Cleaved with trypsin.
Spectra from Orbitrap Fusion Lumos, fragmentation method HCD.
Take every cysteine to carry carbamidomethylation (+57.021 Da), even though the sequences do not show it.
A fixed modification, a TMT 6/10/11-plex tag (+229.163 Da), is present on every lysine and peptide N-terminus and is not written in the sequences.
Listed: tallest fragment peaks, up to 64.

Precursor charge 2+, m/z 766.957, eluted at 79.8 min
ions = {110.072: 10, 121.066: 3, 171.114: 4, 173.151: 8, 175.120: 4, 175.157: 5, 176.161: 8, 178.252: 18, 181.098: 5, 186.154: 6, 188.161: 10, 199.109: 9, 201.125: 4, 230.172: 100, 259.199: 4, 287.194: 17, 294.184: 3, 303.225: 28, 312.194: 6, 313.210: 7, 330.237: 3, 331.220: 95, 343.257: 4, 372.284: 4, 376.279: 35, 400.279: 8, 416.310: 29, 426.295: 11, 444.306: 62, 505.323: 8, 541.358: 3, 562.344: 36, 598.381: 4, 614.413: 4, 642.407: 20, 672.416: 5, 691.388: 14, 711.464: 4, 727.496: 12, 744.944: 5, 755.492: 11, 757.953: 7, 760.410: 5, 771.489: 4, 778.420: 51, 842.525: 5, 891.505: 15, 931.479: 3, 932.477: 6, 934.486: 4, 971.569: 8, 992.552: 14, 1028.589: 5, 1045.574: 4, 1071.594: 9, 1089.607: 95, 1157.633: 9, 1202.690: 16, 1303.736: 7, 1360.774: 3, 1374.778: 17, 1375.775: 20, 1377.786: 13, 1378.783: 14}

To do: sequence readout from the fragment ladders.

The precursor at m/z 766.957, charge 2+, has a neutral mass of 1531.899 Da.

y ladder, read from the C-terminal end, beginning with water plus a proton (19.018):
y1 376.279: +357.261 = K(+229.16)
y2 505.323: +129.044 = E
y3 562.344: +57.021 = G
y4 691.388: +129.044 = E
y5 778.420: +87.032 = S
y6 891.505: +113.085 = L/I
y7 992.552: +101.047 = T
y8 1089.607: +97.055 = P
y9 1202.690: +113.083 = L/I
Last y -> MH+ (whole peptide): 330.22 = T with the terminal +229.16

b series | from N-terminus | start H+ (1.007):
b1 331.220: +330.213 = T with the terminal +229.16
b2 444.306: +113.086 = L/I
b3 541.358: +97.052 = P
b4 642.407: +101.049 = T
b5 755.492: +113.085 = L/I
b6 842.525: +87.033 = S
b7 971.569: +129.044 = E
b8 1028.589: +57.020 = G
b9 1157.633: +129.044 = E
What remains between the final b ion and the whole peptide (MH+, less water)? 357.26 = K(+229.16)

TLPTISEGEK is the matched peptide, and its calculated mass is 1531.886 Da. The mass differences alone cannot distinguish L from I.

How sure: 99%
Fragment assignments:
y1	376.279
y2	505.323
y3	562.344
y4	691.388
y5	778.420
y6	891.505
y7	992.552
y8	1089.607
y9	1202.690
b1	331.220
b2	444.306
b3	541.358
b4	642.407
b5	755.492
b6	842.525
b7	971.569
b8	1028.589
b9	1157.633
y5-H2O	760.410
y8-H2O	1071.594
b2-H2O	426.295
a1	303.225
a2	416.310
a4	614.413
a5	727.496
p-H2O 2+	757.953
internal-PT-CO	171.114
internal-PT-H2O	181.098
internal-PT	199.109
internal-IS	201.125
internal-LPT-H2O	294.184
internal-LPT	312.194
cleaved tag	230.172